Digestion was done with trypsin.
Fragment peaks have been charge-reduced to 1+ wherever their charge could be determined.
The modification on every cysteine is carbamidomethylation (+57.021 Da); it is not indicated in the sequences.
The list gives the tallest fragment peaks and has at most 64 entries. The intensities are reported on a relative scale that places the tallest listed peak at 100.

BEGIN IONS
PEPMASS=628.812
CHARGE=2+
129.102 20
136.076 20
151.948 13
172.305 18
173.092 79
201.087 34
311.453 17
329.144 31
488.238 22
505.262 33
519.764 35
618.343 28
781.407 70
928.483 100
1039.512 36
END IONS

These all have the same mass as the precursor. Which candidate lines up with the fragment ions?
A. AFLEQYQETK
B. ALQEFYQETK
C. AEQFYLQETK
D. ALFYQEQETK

Best fit: C

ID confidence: very high, 99%
Peak identities:
129.102: y1-H2O
136.076: Y immonium
173.092: a2
201.087: b2
329.144: b3
488.238: y4-NH3
505.262: y4
519.764: y8-H2O 2+
618.343: y5
781.407: y6
928.483: y7
1039.512: y8-NH3